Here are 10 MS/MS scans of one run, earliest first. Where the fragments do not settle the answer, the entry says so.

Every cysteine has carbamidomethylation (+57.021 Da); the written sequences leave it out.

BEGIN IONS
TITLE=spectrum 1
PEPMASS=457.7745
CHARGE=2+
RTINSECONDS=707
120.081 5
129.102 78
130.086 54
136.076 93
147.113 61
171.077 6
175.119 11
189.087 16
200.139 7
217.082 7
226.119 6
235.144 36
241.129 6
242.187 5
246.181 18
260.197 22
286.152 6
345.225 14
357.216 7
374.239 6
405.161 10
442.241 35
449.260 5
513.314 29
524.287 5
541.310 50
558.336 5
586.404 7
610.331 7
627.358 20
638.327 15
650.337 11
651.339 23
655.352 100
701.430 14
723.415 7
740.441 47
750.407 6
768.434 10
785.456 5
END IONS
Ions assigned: 147.113 y_1 +K | 260.197 y_2 +L | 374.239 y_3 +N | 286.152 b_2 +RE | 442.241 b_4 +VG | 541.310 b_5 +V | 655.352 b_6 +N | 768.434 b_7 +L | 129.102 y_1-18 | 130.086 y_1-17 | 242.187 y_2-18 | 357.216 y_3-17 | 524.287 b_5-17 | 638.327 b_6-17 | 513.314 a_5 | 627.358 a_6 | 740.441 a_7 | 449.260 p-17^2
Ranked matches:
1. REVGVNLK: 99%
Precursor mass error: -0.1 ppm | Bonds covered: 5 of 7

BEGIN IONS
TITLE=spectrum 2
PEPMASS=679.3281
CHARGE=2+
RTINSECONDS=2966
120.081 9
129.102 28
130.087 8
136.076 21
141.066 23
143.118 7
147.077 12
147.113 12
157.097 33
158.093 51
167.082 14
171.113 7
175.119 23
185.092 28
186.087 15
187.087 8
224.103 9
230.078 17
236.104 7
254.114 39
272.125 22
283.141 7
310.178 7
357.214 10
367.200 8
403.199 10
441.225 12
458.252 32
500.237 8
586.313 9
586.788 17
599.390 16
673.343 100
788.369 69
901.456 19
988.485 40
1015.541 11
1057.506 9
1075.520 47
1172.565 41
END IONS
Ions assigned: 175.119 y_1 +R | 458.252 y_3 +PW | 586.313 y_4 +Q | 673.343 y_5 +S | 788.369 y_6 +N(+0.98) | 901.456 y_7 +L | 988.485 y_8 +S | 1075.520 y_9 +S | 1172.565 y_10 +P | 586.788 y_10^2 | 186.087 b_2 +NA | 283.141 b_3 +P | 441.225 y_3-17 | 1057.506 y_9-18 | 158.093 a_2 | 157.097 internal PS-28 | 167.082 internal PS-18 | 185.092 internal PS | 254.114 internal PSS-18 | 272.125 internal PSS | 500.237 internal PSSLN(+0.98)
Ranked matches:
1. NAPSSLN(+0.98)SQPWR: 99%
Precursor mass error: -0.4 ppm | Bonds covered: 9 of 11

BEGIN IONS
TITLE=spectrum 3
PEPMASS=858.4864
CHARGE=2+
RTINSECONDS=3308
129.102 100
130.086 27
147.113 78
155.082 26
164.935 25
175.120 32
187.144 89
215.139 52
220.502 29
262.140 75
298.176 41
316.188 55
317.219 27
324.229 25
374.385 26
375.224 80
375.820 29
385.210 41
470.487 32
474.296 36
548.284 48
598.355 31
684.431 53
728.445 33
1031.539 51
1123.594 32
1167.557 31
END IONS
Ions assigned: 147.113 y_1 +K | 262.140 y_2 +D | 375.224 y_3 +L | 474.296 y_4 +V | 684.431 y_6 +PI | 215.139 b_2 +TI | 316.188 b_3 +T | 1031.539 b_10 | 129.102 y_1-18 | 130.086 y_1-17 | 298.176 b_3-18 | 187.144 a_2
Ranked matches:
1. TITVSTNKGEPIVLDK via the M+1 peak: 90%
Bonds covered: 7 of 15

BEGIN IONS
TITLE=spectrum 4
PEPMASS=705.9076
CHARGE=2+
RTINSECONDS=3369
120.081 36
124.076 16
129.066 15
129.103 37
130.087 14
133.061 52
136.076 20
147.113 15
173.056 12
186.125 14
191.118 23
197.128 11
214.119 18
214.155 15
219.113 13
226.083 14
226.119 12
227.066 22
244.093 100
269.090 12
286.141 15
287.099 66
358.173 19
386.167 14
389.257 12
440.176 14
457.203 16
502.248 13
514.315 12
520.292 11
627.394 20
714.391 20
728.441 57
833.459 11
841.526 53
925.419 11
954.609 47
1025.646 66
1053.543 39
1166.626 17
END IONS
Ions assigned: 147.113 y_1 +K | 514.315 y_4 +NRP | 627.394 y_5 +L | 728.441 y_6 +T | 841.526 y_7 +I | 954.609 y_8 +L | 1025.646 y_9 +A | 173.056 b_2 +DG | 287.099 b_3 +N | 386.167 b_4 +V | 457.203 b_5 +A | 129.103 y_1-18 | 130.087 y_1-17 | 269.090 b_3-18 | 440.176 b_5-17 | 358.173 a_4 | 186.125 internal NV-28 | 214.119 internal NV
Ranked matches:
1. DGNVALITLNRPK: 75%

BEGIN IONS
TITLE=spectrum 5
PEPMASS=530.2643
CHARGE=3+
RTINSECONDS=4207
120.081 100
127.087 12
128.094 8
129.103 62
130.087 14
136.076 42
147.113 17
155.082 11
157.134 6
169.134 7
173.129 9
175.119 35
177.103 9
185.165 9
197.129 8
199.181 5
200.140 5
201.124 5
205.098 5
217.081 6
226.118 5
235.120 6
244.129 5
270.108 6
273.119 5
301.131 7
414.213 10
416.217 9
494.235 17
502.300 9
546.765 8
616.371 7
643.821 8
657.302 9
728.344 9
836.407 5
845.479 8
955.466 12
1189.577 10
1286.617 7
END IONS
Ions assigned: 175.119 y_1 +R | 494.235 y_4 +GFD | 657.302 y_5 +Y | 728.344 y_6 +A | 955.466 y_9 +GGL | 546.765 y_10^2 +H | 1189.577 y_11 +P | 643.821 y_12^2 +P | 205.098 b_2 +FG | 273.119 y_2-17 | 177.103 a_2 | 127.087 internal GP-28 | 155.082 internal GP | 235.120 internal PH | 120.081 imm F | 136.076 imm Y
Ranked matches:
1. FGPPPHGGLAYGFDR via the M+1 peak: 99%
Bonds covered: 9 of 14

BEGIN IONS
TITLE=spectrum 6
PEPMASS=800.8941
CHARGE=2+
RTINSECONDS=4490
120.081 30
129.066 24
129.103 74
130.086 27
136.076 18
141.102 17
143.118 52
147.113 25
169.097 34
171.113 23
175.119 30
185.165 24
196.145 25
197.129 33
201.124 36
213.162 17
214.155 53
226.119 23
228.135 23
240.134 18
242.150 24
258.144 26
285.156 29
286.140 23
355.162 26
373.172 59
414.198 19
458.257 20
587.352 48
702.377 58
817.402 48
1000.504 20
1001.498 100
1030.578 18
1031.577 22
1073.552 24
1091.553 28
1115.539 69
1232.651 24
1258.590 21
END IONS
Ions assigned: 175.119 y_1 +R | 587.352 y_5 | 702.377 y_6 +D | 817.402 y_7 +N(+0.98) | 1001.498 y_9 +PS | 1115.539 y_10 +N | 373.172 b_4 | 355.162 b_4-18 | 285.156 internal GIN | 286.140 internal DLG
Ranked matches:
1. SDLGINPSN(+0.98)DGEIIR: 95%
Precursor mass error: -0.2 ppm | Bonds covered: 7 of 14

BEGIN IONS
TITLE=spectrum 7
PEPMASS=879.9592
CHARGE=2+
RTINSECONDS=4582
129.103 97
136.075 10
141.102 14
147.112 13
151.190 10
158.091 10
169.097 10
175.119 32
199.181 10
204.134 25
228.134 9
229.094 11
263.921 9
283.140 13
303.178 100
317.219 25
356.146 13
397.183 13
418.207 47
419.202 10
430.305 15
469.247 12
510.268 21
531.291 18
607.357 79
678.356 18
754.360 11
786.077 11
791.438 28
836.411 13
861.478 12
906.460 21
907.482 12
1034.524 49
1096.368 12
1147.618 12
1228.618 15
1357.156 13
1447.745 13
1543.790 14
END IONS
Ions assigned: 175.119 y_1 +R | 303.178 y_3 +GA | 418.207 y_4 +N(+0.98) | 531.291 y_5 +L | 678.356 y_6 +F | 791.438 y_7 +I | 906.460 y_8 +D | 1034.524 y_9 +Q | 1147.618 y_10 +L | 1543.790 y_14 | 1228.618 b_11 | 158.091 y_1-17 | 836.411 b_8-17 | 141.102 internal PA-28 | 169.097 internal PA | 228.134 internal NL | 229.094 internal NN | 283.140 internal PAN | 397.183 internal PANN | 510.268 internal PANNL
Ranked matches:
1. SKPANNLQDIFLN(+0.98)GAR: 98%
Precursor mass error: -1.2 ppm | Bonds covered: 10 of 15

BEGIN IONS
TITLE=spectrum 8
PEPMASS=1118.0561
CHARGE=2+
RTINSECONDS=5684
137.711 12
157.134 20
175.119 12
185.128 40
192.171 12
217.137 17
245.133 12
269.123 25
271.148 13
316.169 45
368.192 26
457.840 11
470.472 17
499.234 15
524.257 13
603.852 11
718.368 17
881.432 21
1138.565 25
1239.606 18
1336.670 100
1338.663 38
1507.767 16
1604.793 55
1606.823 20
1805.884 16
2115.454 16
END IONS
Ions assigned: 175.119 y_1 +R | 718.368 y_6 | 881.432 y_7 +Y | 1138.565 y_10 +GTV | 1239.606 y_11 +T | 1336.670 y_12 +P | 1507.767 y_14 +GN | 1604.793 y_15 +P | 1805.884 y_17 +SN | 185.128 b_2 +AL | 316.169 b_3 +M | 157.134 a_2 | 217.137 internal LM-28 | 245.133 internal LM | 269.123 internal NPG
Ranked matches:
1. ALMISNPGNPTGTVYTAEELR via the M+1 peak: 90%
2. ALMISN(+0.98)PGNPTGTVYTAEELR: 5%
Bonds covered: 11 of 20

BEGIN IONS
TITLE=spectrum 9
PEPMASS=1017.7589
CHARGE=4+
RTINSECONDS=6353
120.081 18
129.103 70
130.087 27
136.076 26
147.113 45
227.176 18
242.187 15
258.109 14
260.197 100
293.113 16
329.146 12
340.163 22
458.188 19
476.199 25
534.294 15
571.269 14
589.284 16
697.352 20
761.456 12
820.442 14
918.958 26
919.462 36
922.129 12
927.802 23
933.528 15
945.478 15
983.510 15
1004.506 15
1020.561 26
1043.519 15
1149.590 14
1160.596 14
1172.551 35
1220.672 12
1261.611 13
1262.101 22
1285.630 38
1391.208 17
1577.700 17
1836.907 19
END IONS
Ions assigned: 147.113 y_1 +K | 260.197 y_2 +I | 1149.590 y_10 | 1836.907 y_16 | 918.958 y_16^2 | 1391.208 y_25^2 | 927.802 y_25^3 | 476.199 b_5 | 589.284 b_6 +I | 1043.519 b_9 +YKY | 1172.551 b_10 +E | 1285.630 b_11 +I | 129.103 y_1-18 | 130.087 y_1-17 | 242.187 y_2-18 | 258.109 b_3-18 | 329.146 b_4-18 | 458.188 b_5-18 | 571.269 b_6-18 | 293.113 internal YE | 340.163 internal PGGQ | 534.294 internal EIYK | 120.081 imm F | 136.076 imm Y | 919.462 y_16^2 isotope
Ranked matches:
1. SSTAEIYKYEIPGGQYSNLKPQVESFGLGDRFEDIK via the M+2 peak: 90%
Bonds covered: 9 of 35

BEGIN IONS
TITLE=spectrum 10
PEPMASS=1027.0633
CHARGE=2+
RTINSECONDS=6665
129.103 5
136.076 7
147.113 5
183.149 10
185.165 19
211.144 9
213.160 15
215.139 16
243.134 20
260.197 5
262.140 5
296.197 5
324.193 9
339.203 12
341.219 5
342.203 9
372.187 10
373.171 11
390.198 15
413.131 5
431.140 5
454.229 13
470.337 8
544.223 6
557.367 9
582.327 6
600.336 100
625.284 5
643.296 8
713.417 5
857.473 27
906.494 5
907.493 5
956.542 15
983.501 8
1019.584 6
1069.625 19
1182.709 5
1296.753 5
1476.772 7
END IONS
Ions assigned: 147.113 y_1 +K | 262.140 y_2 +D | 390.198 y_3 +Q | 600.336 y_5 +PI | 713.417 y_6 +I | 857.473 y_8 +GS | 956.542 y_9 +V | 1069.625 y_10 +L | 1182.709 y_11 +I | 1296.753 y_12 +N | 213.160 b_2 +VI | 342.203 b_3 +E | 643.296 b_6 +GED | 983.501 b_9 +LNI | 129.103 y_1-18 | 372.187 y_3-18 | 373.171 y_3-17 | 582.327 y_5-18 | 324.193 b_3-18 | 625.284 b_6-18 | 185.165 a_2 | 183.149 internal IP-28 | 211.144 internal IP | 215.139 internal IE-28 | 243.134 internal IE | 339.203 internal PIQ | 341.219 internal LNI | 431.140 internal EGED | 454.229 internal PIQD
Ranked matches:
1. VIEGEDLNILVGSIPIQDK via the M+1 peak: 99%
Bonds covered: 13 of 18

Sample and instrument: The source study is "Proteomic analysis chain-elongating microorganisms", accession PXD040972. Conditions of this sample: organism: Clostridium kluyveri-dominated enrichment culture; material: cell pellet; medium: mineral medium. Digestion protease: trypsin. Acquisition: HCD on Q Exactive.